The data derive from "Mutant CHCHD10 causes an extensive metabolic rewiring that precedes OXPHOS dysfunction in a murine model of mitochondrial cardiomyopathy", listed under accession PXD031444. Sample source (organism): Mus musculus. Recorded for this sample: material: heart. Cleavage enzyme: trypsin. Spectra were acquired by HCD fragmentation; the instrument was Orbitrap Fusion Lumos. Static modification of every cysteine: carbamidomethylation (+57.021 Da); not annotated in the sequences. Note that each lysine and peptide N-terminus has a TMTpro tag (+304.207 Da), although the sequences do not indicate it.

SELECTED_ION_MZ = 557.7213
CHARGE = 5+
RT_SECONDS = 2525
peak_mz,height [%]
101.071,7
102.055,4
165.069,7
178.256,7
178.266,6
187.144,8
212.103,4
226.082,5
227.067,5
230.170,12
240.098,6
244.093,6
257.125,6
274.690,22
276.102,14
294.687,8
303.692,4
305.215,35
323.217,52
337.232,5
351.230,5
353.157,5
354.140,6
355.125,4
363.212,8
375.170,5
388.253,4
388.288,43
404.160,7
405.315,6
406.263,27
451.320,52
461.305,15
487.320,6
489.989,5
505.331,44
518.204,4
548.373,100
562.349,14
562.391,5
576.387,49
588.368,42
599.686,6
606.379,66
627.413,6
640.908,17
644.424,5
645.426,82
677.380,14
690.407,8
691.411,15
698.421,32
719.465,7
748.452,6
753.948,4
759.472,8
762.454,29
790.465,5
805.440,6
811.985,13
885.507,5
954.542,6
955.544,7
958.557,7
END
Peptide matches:
1. TVTIKEDQVM[Oxidation]QQNPPK (very strong, 99%)
Modified residues: oxidation on M10
Theoretical neutral mass: 2783.5673 Da
Precursor error: +1.0 ppm
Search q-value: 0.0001
Taxon: Mus musculus
Precursor neutral mass: 2783.570 Da
Peak identities: 101.071 = immonium Q, 102.055 = immonium E, 212.103 = int NP, 244.093 = int DQ, 257.125 = int QQ, 274.690 = y2²⁺, 276.102 = int M[Oxidation]Q, 305.215 = intact tag, 323.217 = y3²⁺, 375.170 = int QVM[Oxidation], 404.160 = int M[Oxidation]QQ, 406.263 = b1, 451.320 = y1, 487.320 = b2-H2O, 505.331 = b2, 518.204 = int M[Oxidation]QQN, 548.373 = y2, 562.349 = int KE, 576.387 = b5²⁺, 588.368 = b3-H2O, 606.379 = b3, 627.413 = y3-H2O, 640.908 = b6²⁺, 645.426 = y3, 677.380 = int KED, 698.421 = b7²⁺, 719.465 = b4, 759.472 = y4, 762.454 = b8²⁺, 790.465 = int IKED, 805.440 = int KEDQ, 811.985 = b9²⁺, 885.507 = b10²⁺